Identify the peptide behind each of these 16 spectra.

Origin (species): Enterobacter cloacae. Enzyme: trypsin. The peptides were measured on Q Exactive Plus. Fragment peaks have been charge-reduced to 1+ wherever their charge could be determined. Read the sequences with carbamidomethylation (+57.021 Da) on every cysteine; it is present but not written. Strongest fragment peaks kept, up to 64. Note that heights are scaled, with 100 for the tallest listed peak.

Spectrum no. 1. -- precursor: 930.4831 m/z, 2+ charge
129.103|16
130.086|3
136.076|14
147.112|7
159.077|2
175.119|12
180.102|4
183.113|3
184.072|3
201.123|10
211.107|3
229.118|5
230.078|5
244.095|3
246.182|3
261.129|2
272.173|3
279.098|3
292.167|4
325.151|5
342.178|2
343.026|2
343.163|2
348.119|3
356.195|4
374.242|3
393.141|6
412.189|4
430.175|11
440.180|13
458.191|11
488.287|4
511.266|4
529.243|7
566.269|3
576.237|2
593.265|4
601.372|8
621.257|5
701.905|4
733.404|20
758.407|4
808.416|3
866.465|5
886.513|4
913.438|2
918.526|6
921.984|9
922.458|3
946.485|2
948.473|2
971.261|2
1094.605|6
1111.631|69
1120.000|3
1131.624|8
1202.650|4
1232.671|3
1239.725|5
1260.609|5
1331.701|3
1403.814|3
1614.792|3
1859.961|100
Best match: EVNDYKPQWVLNQVK (0.99)
Matched intensity: 71%
Fragment ions: y1-H2O = 129.103 | y1-NH3 = 130.086 | imm Y = 136.076 | y1 = 147.112 | a2 = 201.123 | b2-H2O = 211.107 | b2 = 229.118 | ND internal = 230.078 | y2 = 246.182 | DY internal = 279.098 | YK internal = 292.167 | b3-H2O = 325.151 | NQV internal = 342.178 | b3 = 343.163 | LNQ internal = 356.195 | y3 = 374.242 | NDY internal = 393.141 | b4-H2O = 440.180 | b4 = 458.191 | y4 = 488.287 | PQWV internal = 511.266 | a5 = 593.265 | y5 = 601.372 | b5 = 621.257 | y11 2+ = 701.905 | y7 = 886.513 | parent-NH3 2+ = 921.984 | y9-NH3 = 1094.605 | y9 = 1111.631 | y10 = 1239.725 | b13 = 1614.792 | parent = 1859.961

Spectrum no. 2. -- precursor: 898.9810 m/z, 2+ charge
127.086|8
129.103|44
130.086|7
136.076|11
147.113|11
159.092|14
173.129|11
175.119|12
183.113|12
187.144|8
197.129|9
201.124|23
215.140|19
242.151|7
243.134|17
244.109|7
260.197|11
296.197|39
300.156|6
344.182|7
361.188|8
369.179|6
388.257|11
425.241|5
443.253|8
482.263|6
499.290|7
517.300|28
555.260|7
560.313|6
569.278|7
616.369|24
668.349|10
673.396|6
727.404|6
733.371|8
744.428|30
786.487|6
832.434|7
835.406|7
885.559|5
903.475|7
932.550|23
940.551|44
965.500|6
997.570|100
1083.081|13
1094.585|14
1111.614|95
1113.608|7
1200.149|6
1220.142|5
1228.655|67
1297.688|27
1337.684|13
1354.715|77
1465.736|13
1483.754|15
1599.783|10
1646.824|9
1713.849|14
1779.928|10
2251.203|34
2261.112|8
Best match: VTIEGWNGPVQVEQIK (0.99)
Matched intensity: 71%
Fragment ions: y1-H2O = 129.103 | y1-NH3 = 130.086 | y1 = 147.113 | imm W = 159.092 | a2 = 173.129 | b2-H2O = 183.113 | TI-CO internal = 187.144 | PV internal = 197.129 | b2 = 201.124 | TI internal = 215.140 | QI internal = 242.151 | IE internal = 243.134 | GW internal = 244.109 | y2 = 260.197 | b3-H2O = 296.197 | IEG internal = 300.156 | TIE internal = 344.182 | y3 = 388.257 | b4-H2O = 425.241 | b4 = 443.253 | b5-H2O = 482.263 | y9 2+ = 499.290 | y4 = 517.300 | y5 = 616.369 | b6-H2O = 668.349 | y6-NH3 = 727.404 | y13-H2O 2+ = 733.371 | y6 = 744.428 | y8 = 940.551 | y9 = 997.570 | y10-NH3 = 1094.585 | y10 = 1111.614 | y11 = 1297.688 | y12-NH3 = 1337.684 | y12 = 1354.715 | y13-H2O = 1465.736 | y13 = 1483.754

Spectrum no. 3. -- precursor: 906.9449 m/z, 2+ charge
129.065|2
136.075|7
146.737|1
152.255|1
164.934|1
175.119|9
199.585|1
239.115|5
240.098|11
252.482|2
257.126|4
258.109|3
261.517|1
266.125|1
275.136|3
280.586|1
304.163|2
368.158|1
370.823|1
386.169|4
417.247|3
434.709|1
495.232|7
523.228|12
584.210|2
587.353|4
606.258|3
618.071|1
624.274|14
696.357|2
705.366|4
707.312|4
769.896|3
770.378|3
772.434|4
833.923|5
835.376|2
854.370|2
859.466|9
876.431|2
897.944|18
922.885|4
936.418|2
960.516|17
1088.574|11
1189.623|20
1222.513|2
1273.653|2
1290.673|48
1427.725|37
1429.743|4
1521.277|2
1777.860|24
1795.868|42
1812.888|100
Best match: [+42.0106]-SQQHTTQTSGQGLLER (0.99)
Matched intensity: 75%
Fragment ions: y1 = 175.119 | HT internal = 239.115 | b2-H2O = 240.098 | QQ internal = 257.126 | b2 = 258.109 | QH internal = 266.125 | y2 = 304.163 | b3-H2O = 368.158 | b3 = 386.169 | y3 = 417.247 | a4 = 495.232 | b4 = 523.228 | y5 = 587.353 | b5 = 624.274 | y13-H2O 2+ = 705.366 | b6-H2O = 707.312 | y7 = 772.434 | b7-H2O = 835.376 | y8 = 859.466 | parent-H2O 2+ = 897.944 | b8-H2O = 936.418 | y9 = 960.516 | y10 = 1088.574 | y11 = 1189.623 | y12-NH3 = 1273.653 | y12 = 1290.673 | y13 = 1427.725 | parent = 1812.888

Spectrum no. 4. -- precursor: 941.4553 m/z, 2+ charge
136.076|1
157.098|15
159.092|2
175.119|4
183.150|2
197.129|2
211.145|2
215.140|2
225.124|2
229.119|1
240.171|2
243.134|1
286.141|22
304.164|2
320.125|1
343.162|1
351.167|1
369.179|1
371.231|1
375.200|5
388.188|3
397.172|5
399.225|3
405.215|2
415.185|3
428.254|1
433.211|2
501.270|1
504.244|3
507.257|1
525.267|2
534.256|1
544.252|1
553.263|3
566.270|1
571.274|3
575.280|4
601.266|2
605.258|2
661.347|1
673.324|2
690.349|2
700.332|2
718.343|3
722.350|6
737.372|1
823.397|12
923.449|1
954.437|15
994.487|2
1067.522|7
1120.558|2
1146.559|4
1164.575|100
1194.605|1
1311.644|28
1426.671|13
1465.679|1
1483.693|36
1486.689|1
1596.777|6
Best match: GVELGDFPIMTFAEAER (0.99)
Matched intensity: 88%
Fragment ions: b2 = 157.098 | y1 = 175.119 | PI-CO internal = 183.150 | PI internal = 211.145 | EL-CO internal = 215.140 | EL-H2O internal = 225.124 | VE internal = 229.119 | EL internal = 243.134 | b3 = 286.141 | y2 = 304.164 | GDF internal = 320.125 | a4 = 371.231 | y3 = 375.200 | b4 = 399.225 | ELGD internal = 415.185 | LGDF internal = 433.211 | y4 = 504.244 | b6-H2O = 553.263 | b6 = 571.274 | y5 = 575.280 | PIMTFA internal = 661.347 | a7 = 690.349 | b7-H2O = 700.332 | b7 = 718.343 | y6 = 722.350 | y7 = 823.397 | y8 = 954.437 | y9 = 1067.522 | y10-H2O = 1146.559 | y10 = 1164.575 | y11 = 1311.644 | y12 = 1426.671 | y13-H2O = 1465.679 | y13 = 1483.693 | y14 = 1596.777

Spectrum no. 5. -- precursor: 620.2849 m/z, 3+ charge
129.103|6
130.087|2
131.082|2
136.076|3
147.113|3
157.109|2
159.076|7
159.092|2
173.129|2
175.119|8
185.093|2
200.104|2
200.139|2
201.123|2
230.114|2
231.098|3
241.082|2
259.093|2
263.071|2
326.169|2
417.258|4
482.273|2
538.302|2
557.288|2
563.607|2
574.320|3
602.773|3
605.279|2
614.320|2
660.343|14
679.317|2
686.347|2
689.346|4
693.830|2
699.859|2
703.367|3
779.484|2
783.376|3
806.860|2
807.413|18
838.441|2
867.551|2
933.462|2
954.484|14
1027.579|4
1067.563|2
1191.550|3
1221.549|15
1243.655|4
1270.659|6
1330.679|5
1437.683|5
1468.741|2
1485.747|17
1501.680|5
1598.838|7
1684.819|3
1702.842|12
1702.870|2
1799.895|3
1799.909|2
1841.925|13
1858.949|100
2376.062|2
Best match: TGAQDGDM[+15.9949]IFFGADNRK (0.99)
Matched intensity: 24%
Fragment ions: y1-H2O = 129.103 | y1-NH3 = 130.087 | a2 = 131.082 | y1 = 147.113 | b2 = 159.076 | b3 = 230.114 | y3 = 417.258 | y6 = 660.343 | y12 2+ = 693.830 | y14-NH3 2+ = 806.860 | y7 = 807.413 | y8 = 954.484 | y9 = 1067.563 | y13-CH4SO = 1437.683 | y13 = 1501.680

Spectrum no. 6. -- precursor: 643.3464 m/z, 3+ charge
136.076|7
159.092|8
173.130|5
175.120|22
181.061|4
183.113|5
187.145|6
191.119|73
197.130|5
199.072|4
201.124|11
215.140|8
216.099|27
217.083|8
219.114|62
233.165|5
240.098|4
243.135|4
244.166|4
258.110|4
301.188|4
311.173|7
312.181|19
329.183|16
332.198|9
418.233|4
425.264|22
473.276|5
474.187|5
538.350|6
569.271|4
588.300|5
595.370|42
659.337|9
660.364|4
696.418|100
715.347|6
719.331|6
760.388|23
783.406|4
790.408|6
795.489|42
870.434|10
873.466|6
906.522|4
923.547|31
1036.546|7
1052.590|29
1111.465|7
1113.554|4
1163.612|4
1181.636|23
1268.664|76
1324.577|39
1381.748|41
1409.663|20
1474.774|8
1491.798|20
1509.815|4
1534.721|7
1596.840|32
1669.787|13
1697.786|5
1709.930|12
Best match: AFLSQLSEEQVTGLLHR (0.99)
Matched intensity: 76%
Fragment ions: LS-CO internal = 173.130 | y1 = 175.120 | LS-H2O internal = 183.113 | a2 = 191.119 | SE-H2O internal = 199.072 | LS internal = 201.124 | SQ internal = 216.099 | SE internal = 217.083 | b2 = 219.114 | EQ-H2O internal = 240.098 | EQ internal = 258.110 | LSQ-H2O internal = 311.173 | y2 = 312.181 | LSQ internal = 329.183 | b3 = 332.198 | y3 = 425.264 | SEEQ internal = 474.187 | y4 = 538.350 | y5 = 595.370 | y6 = 696.418 | y14-NH3 2+ = 790.408 | y7 = 795.489 | y8-NH3 = 906.522 | y8 = 923.547 | y9 = 1052.590 | y10-H2O = 1163.612 | y10 = 1181.636 | y11 = 1268.664 | y12 = 1381.748 | y13-H2O = 1491.798 | y13 = 1509.815 | y14 = 1596.840 | y15 = 1709.930

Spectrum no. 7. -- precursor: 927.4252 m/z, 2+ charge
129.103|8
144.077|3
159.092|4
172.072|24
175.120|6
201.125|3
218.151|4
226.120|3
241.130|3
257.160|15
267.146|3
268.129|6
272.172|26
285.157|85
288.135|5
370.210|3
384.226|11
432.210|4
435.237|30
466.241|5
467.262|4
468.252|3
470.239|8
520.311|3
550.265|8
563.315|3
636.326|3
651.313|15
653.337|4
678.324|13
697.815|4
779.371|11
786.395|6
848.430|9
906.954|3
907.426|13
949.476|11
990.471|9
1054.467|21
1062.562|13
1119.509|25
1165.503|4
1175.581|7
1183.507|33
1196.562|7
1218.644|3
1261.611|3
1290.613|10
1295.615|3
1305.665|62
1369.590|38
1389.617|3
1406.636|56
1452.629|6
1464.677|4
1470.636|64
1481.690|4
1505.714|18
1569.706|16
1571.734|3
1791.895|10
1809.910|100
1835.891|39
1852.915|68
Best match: NGLVTWEM[+15.9949]QQTDYPR (0.99)
Matched intensity: 57%
Fragment ions: a2 = 144.077 | imm W = 159.092 | b2 = 172.072 | y1 = 175.120 | VT internal = 201.125 | a3 = 257.160 | b3-H2O = 267.146 | b3-NH3 = 268.129 | y2 = 272.172 | b3 = 285.157 | TW internal = 288.135 | b4 = 384.226 | y3 = 435.237 | b5-H2O = 467.262 | b5-NH3 = 468.252 | y4 = 550.265 | y5 = 651.313 | b6-H2O = 653.337 | y6 = 779.371 | y7 = 907.426 | y8-CH4SO = 990.471 | y8 = 1054.467 | y9-CH4SO = 1119.509 | y9-H2O = 1165.503 | y9 = 1183.507 | y10 = 1369.590 | y11-CH4SO = 1406.636 | y11-H2O = 1452.629 | y11 = 1470.636 | y12-CH4SO = 1505.714 | y12 = 1569.706

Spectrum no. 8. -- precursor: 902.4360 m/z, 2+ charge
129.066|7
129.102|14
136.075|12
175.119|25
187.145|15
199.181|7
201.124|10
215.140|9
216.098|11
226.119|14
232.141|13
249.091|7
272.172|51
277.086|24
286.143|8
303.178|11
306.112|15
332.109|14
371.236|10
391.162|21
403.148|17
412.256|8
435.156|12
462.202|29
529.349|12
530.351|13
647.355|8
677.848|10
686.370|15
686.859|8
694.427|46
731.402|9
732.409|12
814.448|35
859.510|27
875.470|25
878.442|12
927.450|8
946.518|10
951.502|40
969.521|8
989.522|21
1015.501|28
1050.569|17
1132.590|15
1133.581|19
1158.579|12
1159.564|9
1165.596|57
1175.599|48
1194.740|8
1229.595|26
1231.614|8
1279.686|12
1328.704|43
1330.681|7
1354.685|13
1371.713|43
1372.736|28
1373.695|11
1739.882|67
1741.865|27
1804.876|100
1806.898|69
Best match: AGFDAIDVHM[+15.9949]SDLLAGR (0.90)
Matched intensity: 25%
Fragment ions: b2 = 129.066 | y1 = 175.119 | y2 = 232.141 | y3 = 303.178 | b4 = 391.162 | b5 = 462.202 | y5 = 529.349 | y7 = 731.402 | y8-CH4SO = 814.448 | y8 = 878.442 | y9-CH4SO = 951.502 | y9 = 1015.501 | y10-CH4SO = 1050.569 | y11-CH4SO = 1165.596 | y11 = 1229.595

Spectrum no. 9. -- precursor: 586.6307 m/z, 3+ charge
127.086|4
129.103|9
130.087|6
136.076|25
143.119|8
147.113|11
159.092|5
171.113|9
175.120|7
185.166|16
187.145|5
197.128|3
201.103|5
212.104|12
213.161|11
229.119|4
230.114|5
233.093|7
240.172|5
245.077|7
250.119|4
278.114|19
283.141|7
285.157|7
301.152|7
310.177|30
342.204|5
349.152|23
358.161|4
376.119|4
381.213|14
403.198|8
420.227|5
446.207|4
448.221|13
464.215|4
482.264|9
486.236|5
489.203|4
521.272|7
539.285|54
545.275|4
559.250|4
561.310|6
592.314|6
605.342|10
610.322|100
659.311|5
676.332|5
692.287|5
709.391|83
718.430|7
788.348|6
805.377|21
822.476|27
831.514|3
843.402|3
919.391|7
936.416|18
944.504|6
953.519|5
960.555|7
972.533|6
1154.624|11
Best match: YNAVIDEMLVAGTAYK (0.99)
Matched intensity: 81%
Fragment ions: y1-H2O = 129.103 | y1-NH3 = 130.087 | imm Y = 136.076 | AV-CO internal = 143.119 | y1 = 147.113 | AV internal = 171.113 | VI-CO internal = 185.166 | AGT-H2O internal = 212.104 | VI internal = 213.161 | ID internal = 229.119 | AGT internal = 230.114 | DE internal = 245.077 | a2 = 250.119 | b2 = 278.114 | NAV internal = 285.157 | AGTA internal = 301.152 | y2 = 310.177 | b3 = 349.152 | IDE internal = 358.161 | DEM internal = 376.119 | y3 = 381.213 | a4 = 420.227 | b4 = 448.221 | y4 = 482.264 | IDEM internal = 489.203 | y5-H2O = 521.272 | y5 = 539.285 | b5 = 561.310 | y6-H2O = 592.314 | y6 = 610.322 | b6-NH3 = 659.311 | b6 = 676.332 | y7 = 709.391 | b7-NH3 = 788.348 | b7 = 805.377 | y8 = 822.476 | b8-NH3 = 919.391 | b8 = 936.416 | y9 = 953.519

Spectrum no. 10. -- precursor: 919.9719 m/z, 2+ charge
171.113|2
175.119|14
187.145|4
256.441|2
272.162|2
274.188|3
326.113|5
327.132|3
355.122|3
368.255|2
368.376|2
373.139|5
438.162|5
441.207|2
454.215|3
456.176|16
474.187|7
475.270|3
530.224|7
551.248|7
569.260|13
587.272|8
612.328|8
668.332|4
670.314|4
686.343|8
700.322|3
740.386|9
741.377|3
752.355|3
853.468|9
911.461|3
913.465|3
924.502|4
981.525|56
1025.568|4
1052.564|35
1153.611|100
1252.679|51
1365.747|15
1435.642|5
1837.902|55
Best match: EGADTLVTAGAIQSNHVR (0.99)
Matched intensity: 75%
Fragment ions: y1 = 175.119 | VTA internal = 272.162 | y2 = 274.188 | b4-H2O = 355.122 | b4 = 373.139 | b5-H2O = 456.176 | b5 = 474.187 | b6-H2O = 569.260 | b6 = 587.272 | y5 = 612.328 | b7-H2O = 668.332 | b7 = 686.343 | y6 = 740.386 | y6 iso1 = 741.377 | y7 = 853.468 | parent-NH3 2+ = 911.461 | y8 = 924.502 | y9 = 981.525 | y10 = 1052.564 | y11 = 1153.611 | y12 = 1252.679 | y13 = 1365.747

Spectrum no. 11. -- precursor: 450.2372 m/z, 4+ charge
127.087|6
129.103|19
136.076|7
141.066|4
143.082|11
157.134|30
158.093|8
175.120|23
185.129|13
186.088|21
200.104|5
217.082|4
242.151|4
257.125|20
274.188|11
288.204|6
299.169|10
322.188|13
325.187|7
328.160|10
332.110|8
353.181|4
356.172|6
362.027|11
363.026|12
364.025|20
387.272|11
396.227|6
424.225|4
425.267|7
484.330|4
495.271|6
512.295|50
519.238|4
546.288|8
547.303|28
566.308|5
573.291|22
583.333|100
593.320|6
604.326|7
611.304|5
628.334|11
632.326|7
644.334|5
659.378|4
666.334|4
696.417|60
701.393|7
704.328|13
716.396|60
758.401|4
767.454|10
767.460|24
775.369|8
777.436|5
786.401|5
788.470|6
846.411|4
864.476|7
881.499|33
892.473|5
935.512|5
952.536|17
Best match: LKSEDMAAANALASHLR (0.99)
Matched intensity: 60%
Fragment ions: AA internal = 143.082 | AL-CO internal = 157.134 | y1-NH3 = 158.093 | y1 = 175.120 | AL internal = 185.129 | AN internal = 186.088 | SE internal = 217.082 | AAN internal = 257.125 | y2 = 288.204 | NAL internal = 299.169 | AAAN internal = 328.160 | SED internal = 332.110 | y3 = 425.267 | y4-NH3 = 495.271 | y4 = 512.295 | y5-NH3 = 566.308 | b5 = 573.291 | y5 = 583.333 | y12-H2O 2+ = 604.326 | y6 = 696.417 | b6 = 704.328 | y7 = 767.454 | b7 = 775.369 | b8 = 846.411 | y8-NH3 = 864.476 | y8 = 881.499 | y9-NH3 = 935.512 | y9 = 952.536

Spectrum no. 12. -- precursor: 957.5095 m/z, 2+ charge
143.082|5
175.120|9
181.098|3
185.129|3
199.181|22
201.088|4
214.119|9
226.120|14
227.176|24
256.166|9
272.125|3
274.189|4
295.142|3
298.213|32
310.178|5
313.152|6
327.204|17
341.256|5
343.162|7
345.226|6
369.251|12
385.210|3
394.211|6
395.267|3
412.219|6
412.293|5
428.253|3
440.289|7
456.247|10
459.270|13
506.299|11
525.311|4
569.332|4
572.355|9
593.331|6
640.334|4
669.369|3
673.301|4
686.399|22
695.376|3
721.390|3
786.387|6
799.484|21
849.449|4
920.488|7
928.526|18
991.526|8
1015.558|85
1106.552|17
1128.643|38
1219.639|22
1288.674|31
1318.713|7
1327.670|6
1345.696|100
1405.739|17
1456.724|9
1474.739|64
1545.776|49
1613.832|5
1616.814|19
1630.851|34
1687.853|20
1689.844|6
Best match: LIAAAEGCISELNLNAVR (0.99)
Matched intensity: 75%
Fragment ions: AA internal = 143.082 | y1 = 175.120 | IA internal = 185.129 | a2 = 199.181 | AE internal = 201.088 | AAA internal = 214.119 | b2 = 227.176 | IAA internal = 256.166 | AAE internal = 272.125 | y2 = 274.189 | b3 = 298.213 | IAAA internal = 327.204 | a4 = 341.256 | AAAE internal = 343.162 | y3 = 345.226 | b4 = 369.251 | a5 = 412.293 | b5 = 440.289 | y4 = 459.270 | b6 = 569.332 | y5 = 572.355 | y6-NH3 = 669.369 | y6 = 686.399 | b8 = 786.387 | y7 = 799.484 | y8 = 928.526 | y9 = 1015.558 | y10 = 1128.643 | y11 = 1288.674 | y12 = 1345.696 | y13-H2O = 1456.724 | y13 = 1474.739 | y14 = 1545.776 | y15 = 1616.814 | y16 = 1687.853

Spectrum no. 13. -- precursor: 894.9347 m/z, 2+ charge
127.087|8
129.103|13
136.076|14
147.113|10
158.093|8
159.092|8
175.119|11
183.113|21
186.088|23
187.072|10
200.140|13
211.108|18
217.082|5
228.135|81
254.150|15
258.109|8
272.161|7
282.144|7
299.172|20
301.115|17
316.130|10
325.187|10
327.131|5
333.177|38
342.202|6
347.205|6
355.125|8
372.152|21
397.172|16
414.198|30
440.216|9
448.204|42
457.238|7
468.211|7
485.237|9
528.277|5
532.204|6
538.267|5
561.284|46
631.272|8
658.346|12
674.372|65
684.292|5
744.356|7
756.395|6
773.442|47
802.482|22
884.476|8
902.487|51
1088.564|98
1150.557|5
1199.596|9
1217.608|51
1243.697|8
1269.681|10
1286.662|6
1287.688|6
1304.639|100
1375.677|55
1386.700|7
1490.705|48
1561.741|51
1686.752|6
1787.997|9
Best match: LNADASEWEVLLDGEK (0.99)
Matched intensity: 82%
Fragment ions: y1-H2O = 129.103 | y1 = 147.113 | NA-CO internal = 158.093 | imm W = 159.092 | NA internal = 186.088 | AD internal = 187.072 | a2 = 200.140 | b2-NH3 = 211.108 | SE internal = 217.082 | b2 = 228.135 | ADA internal = 258.109 | b3-NH3 = 282.144 | b3 = 299.172 | NAD internal = 301.115 | EW internal = 316.130 | y3 = 333.177 | EVL internal = 342.202 | NADA internal = 372.152 | b4-NH3 = 397.172 | b4 = 414.198 | y4 = 448.204 | a5 = 457.238 | b5-NH3 = 468.211 | b5 = 485.237 | WEVL internal = 528.277 | SEWE internal = 532.204 | y5 = 561.284 | y6 = 674.372 | y7 = 773.442 | y8-H2O = 884.476 | y8 = 902.487 | y9 = 1088.564 | y10-H2O = 1199.596 | y10 = 1217.608 | y11 = 1304.639 | y12 = 1375.677 | y13 = 1490.705 | y14 = 1561.741

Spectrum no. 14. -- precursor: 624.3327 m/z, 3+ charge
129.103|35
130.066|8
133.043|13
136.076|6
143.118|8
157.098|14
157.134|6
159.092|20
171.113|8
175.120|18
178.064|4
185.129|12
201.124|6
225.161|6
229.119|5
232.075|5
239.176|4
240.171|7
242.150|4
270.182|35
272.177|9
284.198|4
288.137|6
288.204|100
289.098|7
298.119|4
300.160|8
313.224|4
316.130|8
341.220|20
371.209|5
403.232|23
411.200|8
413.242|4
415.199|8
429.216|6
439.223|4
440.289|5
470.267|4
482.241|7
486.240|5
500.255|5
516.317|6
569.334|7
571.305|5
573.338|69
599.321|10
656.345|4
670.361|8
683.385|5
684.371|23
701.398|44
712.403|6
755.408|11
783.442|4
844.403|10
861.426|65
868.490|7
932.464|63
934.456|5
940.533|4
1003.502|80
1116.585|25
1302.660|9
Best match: GVLAVEWLAACQGIDLR (0.99)
Matched intensity: 89%
Fragment ions: a2 = 129.103 | imm C(cam) = 133.043 | AV-CO internal = 143.118 | b2 = 157.098 | LA-CO internal = 157.134 | imm W = 159.092 | AV internal = 171.113 | y1 = 175.120 | LA internal = 185.129 | VE-CO internal = 201.124 | VE internal = 229.119 | AC internal = 232.075 | b3 = 270.182 | VLA internal = 284.198 | EW-CO internal = 288.137 | y2 = 288.204 | CQ internal = 289.098 | EW-H2O internal = 298.119 | AVE internal = 300.160 | a4 = 313.224 | EW internal = 316.130 | b4 = 341.220 | WLA internal = 371.209 | y3 = 403.232 | EWL-H2O internal = 411.200 | LAVE internal = 413.242 | VEW internal = 415.199 | EWL internal = 429.216 | b5 = 440.289 | AVEW internal = 486.240 | EWLA internal = 500.255 | y4 = 516.317 | b6 = 569.334 | y5 = 573.338 | y6-H2O = 683.385 | y6-NH3 = 684.371 | y6 = 701.398 | b7 = 755.408 | y7-NH3 = 844.403 | y7 = 861.426 | b8 = 868.490 | y8 = 932.464 | y9 = 1003.502 | y10 = 1116.585 | y11 = 1302.660

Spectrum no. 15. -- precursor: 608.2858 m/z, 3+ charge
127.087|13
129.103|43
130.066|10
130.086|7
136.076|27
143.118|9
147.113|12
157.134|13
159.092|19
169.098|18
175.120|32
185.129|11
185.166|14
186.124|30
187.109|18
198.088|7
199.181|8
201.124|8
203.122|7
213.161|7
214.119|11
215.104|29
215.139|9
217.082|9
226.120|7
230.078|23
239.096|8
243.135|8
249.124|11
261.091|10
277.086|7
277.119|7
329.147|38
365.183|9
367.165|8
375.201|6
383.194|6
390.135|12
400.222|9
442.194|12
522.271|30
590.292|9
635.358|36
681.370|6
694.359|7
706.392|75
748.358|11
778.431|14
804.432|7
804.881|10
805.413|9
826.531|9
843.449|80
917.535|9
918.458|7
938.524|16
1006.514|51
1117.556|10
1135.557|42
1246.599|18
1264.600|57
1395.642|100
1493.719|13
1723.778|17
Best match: VDNVMEEYHAIFAER (0.99)
Matched intensity: 66%
Fragment ions: imm Y = 136.076 | AI-CO internal = 157.134 | y1 = 175.120 | AI internal = 185.129 | NV-CO internal = 186.124 | a2 = 187.109 | NV internal = 214.119 | b2 = 215.104 | DN internal = 230.078 | ME internal = 261.091 | b3 = 329.147 | y3 = 375.201 | MEE internal = 390.135 | y4 = 522.271 | y5 = 635.358 | y6 = 706.392 | y13 2+ = 804.881 | y7 = 843.449 | y8 = 1006.514 | y9-H2O = 1117.556 | y9 = 1135.557 | y10-H2O = 1246.599 | y10 = 1264.600 | y11 = 1395.642 | y14 = 1723.778

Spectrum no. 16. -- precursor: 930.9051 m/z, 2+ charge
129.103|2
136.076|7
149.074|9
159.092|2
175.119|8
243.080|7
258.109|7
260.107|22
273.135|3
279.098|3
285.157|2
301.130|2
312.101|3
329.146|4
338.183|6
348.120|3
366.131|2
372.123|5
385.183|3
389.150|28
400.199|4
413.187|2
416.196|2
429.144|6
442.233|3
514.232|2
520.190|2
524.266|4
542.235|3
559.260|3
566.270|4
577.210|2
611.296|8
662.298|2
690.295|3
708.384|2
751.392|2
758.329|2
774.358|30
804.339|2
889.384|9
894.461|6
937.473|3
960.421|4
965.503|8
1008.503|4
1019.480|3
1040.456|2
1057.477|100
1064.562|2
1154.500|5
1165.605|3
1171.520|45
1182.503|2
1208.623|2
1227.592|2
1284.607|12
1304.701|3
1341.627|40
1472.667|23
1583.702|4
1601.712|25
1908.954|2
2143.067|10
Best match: MQEMGLNPADYSWYR (0.99)
Matched intensity: 80%
Fragment ions: imm Y = 136.076 | imm W = 159.092 | y1 = 175.119 | b2-NH3 = 243.080 | QE internal = 258.109 | b2 = 260.107 | DY internal = 279.098 | GLN internal = 285.157 | y2 = 338.183 | DYS-H2O internal = 348.120 | DYS internal = 366.131 | b3-NH3 = 372.123 | b3 = 389.150 | MGLN internal = 416.196 | b4 = 520.190 | y3 = 524.266 | b5 = 577.210 | y4 = 611.296 | a6 = 662.298 | b6 = 690.295 | y5 = 774.358 | b7 = 804.339 | y6 = 889.384 | y7 = 960.421 | y8-NH3 = 1040.456 | y8 = 1057.477 | y9-NH3 = 1154.500 | y9 = 1171.520 | y10 = 1284.607 | y11 = 1341.627 | y12 = 1472.667 | y13-H2O = 1583.702 | y13 = 1601.712